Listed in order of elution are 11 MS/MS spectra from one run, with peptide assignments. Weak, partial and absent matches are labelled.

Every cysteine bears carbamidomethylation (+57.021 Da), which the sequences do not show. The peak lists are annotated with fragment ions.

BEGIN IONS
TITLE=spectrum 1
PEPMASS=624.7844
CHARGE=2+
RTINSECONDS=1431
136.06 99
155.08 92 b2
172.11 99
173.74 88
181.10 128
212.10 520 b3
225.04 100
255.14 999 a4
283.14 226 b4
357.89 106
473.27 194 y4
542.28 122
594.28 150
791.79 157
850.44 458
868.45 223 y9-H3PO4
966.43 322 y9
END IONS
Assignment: GPGAPAASS[Phospho]PTQK
Assignment confidence: moderate
Close rivals: GPGAPAAS[Phospho]SPTQK (very low)
The peaks do not settle the modification site.

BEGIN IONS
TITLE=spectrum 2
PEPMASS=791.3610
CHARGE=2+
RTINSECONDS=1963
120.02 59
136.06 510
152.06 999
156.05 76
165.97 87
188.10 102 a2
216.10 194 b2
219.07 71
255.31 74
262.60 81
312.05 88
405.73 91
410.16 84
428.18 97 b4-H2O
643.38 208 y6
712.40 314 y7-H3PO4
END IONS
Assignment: NTETQPTS[Phospho]PQLGTK
Assignment confidence: low

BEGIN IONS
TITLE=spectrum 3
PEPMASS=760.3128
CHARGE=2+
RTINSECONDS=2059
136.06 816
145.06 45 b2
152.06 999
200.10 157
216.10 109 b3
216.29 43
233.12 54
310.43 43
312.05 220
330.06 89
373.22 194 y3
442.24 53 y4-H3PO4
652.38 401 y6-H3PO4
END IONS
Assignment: SGAQAS[Phospho]STPLS[Phospho]PTR
Assignment confidence: low
Close rivals: SGAQASS[Phospho]TPLS[Phospho]PTR (very low); SGAQASST[Phospho]PLS[Phospho]PTR (very low)
The peaks do not settle the modification site.

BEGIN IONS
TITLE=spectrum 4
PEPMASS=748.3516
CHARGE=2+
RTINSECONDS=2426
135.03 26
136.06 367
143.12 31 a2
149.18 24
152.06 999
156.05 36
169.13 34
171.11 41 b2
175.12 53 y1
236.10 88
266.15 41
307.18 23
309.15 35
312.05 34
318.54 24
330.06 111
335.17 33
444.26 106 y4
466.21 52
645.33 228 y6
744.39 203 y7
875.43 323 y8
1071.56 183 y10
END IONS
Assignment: VASS[Phospho]PVMVSNPATR
Assignment confidence: moderate
Close rivals: VAS[Phospho]SPVMVSNPATR (very low)
The peaks do not settle the modification site.

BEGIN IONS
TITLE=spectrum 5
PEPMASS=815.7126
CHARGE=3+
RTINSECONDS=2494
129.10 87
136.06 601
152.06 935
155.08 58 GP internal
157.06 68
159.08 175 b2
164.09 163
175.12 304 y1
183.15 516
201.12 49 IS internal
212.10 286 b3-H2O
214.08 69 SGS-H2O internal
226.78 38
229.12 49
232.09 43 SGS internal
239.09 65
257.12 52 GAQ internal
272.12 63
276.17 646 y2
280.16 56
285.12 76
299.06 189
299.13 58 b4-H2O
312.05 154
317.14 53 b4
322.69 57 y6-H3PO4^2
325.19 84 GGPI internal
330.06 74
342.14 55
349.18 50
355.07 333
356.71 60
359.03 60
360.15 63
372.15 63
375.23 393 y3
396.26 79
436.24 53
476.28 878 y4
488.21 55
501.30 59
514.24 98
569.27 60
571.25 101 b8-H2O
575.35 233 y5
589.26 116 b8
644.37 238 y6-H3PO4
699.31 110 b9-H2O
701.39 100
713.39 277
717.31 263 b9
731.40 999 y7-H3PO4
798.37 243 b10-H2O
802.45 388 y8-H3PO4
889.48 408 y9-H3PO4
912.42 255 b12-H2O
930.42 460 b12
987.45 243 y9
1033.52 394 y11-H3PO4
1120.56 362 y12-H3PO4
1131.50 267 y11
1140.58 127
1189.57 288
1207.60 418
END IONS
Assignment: ASASGSGAQVGGPISSGSSASS[Phospho]VTVTR
Assignment confidence: high
Close rivals: ASASGSGAQVGGPISSGSSAS[Phospho]SVTVTR (very low)
The peaks do not settle the modification site.
Error: -0.8 ppm

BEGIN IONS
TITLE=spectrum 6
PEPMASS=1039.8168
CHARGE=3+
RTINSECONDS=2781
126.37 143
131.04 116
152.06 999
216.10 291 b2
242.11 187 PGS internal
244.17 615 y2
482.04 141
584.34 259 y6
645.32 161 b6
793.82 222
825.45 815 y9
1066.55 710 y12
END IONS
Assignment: TNLTSQSSTTNLPGSPGSPGS[Phospho]PGSPGSPGSVPK
Assignment confidence: very low
Close rivals: TNLTSQSSTTNLPGSPGS[Phospho]PGSPGSPGSPGSVPK (very low); TNLTSQSSTTNLPGS[Phospho]PGSPGSPGSPGSPGSVPK (very low)
The peaks do not settle the modification site.

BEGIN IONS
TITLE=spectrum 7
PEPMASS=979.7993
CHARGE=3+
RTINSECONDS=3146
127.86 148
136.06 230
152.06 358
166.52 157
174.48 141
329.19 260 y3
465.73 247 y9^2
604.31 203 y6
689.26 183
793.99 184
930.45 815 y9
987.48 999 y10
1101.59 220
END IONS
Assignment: LAEAPS[Phospho]PAPTPSPTPVEDLGPQTSTSPGR
Assignment confidence: very low
Close rivals: LAEAPSPAPTPS[Phospho]PTPVEDLGPQTSTSPGR (very low); LAEAPSPAPTPSPT[Phospho]PVEDLGPQTSTSPGR (very low); LAEAPSPAPT[Phospho]PSPTPVEDLGPQTSTSPGR (very low)
The peaks do not settle the modification site.

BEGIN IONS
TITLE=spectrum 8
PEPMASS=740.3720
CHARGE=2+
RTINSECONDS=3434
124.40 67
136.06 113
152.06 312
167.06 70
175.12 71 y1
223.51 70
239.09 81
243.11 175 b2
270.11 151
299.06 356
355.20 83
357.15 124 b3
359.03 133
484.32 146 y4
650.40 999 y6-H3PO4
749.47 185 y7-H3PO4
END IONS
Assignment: NQNYLVPS[Phospho]PVLR
Assignment confidence: very high
Error: +0.8 ppm

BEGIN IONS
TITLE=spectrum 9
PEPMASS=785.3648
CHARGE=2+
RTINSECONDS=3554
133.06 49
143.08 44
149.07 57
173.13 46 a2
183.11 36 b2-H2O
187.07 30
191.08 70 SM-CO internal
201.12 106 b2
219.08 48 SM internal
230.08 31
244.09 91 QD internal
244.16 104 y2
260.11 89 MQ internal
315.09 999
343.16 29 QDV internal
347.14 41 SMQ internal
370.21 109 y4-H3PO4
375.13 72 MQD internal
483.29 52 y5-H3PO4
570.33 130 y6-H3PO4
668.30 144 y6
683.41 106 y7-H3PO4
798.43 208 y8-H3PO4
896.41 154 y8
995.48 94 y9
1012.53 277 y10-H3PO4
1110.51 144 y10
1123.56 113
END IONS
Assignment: ISMQDVDLSLGS[Phospho]PK
Assignment confidence: very high
Error: -0.4 ppm

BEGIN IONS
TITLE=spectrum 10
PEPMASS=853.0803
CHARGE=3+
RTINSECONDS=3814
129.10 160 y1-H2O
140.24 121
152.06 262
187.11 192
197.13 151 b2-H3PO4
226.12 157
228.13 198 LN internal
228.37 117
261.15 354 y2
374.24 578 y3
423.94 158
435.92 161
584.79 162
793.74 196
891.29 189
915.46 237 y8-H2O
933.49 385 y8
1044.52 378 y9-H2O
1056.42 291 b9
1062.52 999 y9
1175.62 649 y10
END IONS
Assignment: LT[Phospho]QTSSTEQLNVLETETEVLNK
Assignment confidence: low
Close rivals: LTQTS[Phospho]STEQLNVLETETEVLNK (very low); LTQTSS[Phospho]TEQLNVLETETEVLNK (very low); LTQTSST[Phospho]EQLNVLETETEVLNK (very low)
The peaks do not settle the modification site.

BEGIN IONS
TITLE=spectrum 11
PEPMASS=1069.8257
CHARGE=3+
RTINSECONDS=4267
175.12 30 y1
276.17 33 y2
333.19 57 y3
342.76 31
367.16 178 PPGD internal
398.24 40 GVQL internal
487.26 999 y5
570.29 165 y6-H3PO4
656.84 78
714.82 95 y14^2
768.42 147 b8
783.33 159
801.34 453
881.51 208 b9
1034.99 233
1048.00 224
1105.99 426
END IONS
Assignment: VVLGDGVQLPPGDYSTT[Phospho]PGGTLFSTT[Phospho]PGGTR
Assignment confidence: low
Close rivals: VVLGDGVQLPPGDYS[Phospho]TTPGGTLFSTT[Phospho]PGGTR (very low); VVLGDGVQLPPGDYST[Phospho]TPGGTLFSTT[Phospho]PGGTR (very low); VVLGDGVQLPPGDYSTT[Phospho]PGGTLFS[Phospho]TTPGGTR (very low)
The peaks do not settle the modification site.

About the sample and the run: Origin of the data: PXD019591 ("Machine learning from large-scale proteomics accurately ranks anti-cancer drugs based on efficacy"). Species sampled: Homo sapiens. Sample details: material: cancer cell line. Digest: trypsin. Instrument = Q Exactive Plus.